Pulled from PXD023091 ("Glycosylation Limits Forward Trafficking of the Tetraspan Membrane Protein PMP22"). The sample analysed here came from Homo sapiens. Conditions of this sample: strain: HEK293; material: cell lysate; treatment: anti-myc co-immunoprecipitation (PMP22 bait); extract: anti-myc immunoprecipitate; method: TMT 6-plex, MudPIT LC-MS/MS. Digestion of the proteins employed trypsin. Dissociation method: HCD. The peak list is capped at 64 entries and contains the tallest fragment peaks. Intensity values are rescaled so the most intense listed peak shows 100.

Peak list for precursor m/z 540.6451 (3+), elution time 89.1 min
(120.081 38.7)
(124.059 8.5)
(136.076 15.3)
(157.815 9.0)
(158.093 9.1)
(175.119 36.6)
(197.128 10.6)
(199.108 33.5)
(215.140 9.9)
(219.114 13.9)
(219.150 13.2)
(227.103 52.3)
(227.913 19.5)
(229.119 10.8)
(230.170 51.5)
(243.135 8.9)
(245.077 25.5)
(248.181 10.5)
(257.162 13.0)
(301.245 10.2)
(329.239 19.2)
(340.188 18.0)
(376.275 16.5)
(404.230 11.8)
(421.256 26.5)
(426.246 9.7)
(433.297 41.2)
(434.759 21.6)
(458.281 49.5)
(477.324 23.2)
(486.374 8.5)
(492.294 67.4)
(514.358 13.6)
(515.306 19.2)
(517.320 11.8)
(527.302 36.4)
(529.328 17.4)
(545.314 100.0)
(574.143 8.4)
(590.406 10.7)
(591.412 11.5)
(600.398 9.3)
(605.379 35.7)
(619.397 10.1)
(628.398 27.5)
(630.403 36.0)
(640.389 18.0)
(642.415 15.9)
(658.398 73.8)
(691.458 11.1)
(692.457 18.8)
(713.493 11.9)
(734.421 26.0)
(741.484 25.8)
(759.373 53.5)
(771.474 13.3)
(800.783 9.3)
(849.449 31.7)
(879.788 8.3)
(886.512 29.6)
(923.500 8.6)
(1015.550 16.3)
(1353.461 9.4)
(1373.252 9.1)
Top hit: (tmt)-VESLLDELAFVR 99%
Modified residues: a TMT 6/10/11-plex tag on the N-terminus; Precursor error: +0.1 ppm; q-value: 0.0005; Protein: Alpha-internexin (INA, Q16352); Residues: 217-228
Ions assigned:
(120.081 38.7) "imm. F"
(124.059 8.5) "none"
(136.076 15.3) "none"
(157.815 9.0) "none"
(158.093 9.1) "y1-NH3"
(175.119 36.6) "y1"
(197.128 10.6) "none"
(199.108 33.5) "none"
(215.140 9.9) "int EL-CO"
(219.114 13.9) "int AF"
(219.150 13.2) "none"
(227.103 52.3) "none"
(227.913 19.5) "none"
(229.119 10.8) "int LD"
(230.170 51.5) "intact tag"
(243.135 8.9) "int EL"
(245.077 25.5) "int DE"
(248.181 10.5) "none"
(257.162 13.0) "y2-NH3"
(301.245 10.2) "a1"
(329.239 19.2) "b1"
(340.188 18.0) "none"
(376.275 16.5) "none"
(404.230 11.8) "y3-NH3"
(421.256 26.5) "y3"
(426.246 9.7) "none"
(433.297 41.2) "none"
(434.759 21.6) "none"
(458.281 49.5) "b2"
(477.324 23.2) "none"
(486.374 8.5) "none"
(492.294 67.4) "y4"
(514.358 13.6) "none"
(515.306 19.2) "none"
(517.320 11.8) "a3"
(527.302 36.4) "b3-H2O"
(529.328 17.4) "none"
(545.314 100.0) "b3"
(574.143 8.4) "none"
(590.406 10.7) "none"
(591.412 11.5) "none"
(600.398 9.3) "none"
(605.379 35.7) "y5"
(619.397 10.1) "none"
(628.398 27.5) "none"
(630.403 36.0) "a4"
(640.389 18.0) "b4-H2O"
(642.415 15.9) "none"
(658.398 73.8) "b4"
(691.458 11.1) "none"
(692.457 18.8) "none"
(713.493 11.9) "none"
(734.421 26.0) "y6"
(741.484 25.8) "none"
(759.373 53.5) "none"
(771.474 13.3) "none"
(800.783 9.3) "none"
(849.449 31.7) "y7"
(879.788 8.3) "none"
(886.512 29.6) "b6"
(923.500 8.6) "none"
(1015.550 16.3) "b7"
(1353.461 9.4) "none"
(1373.252 9.1) "none"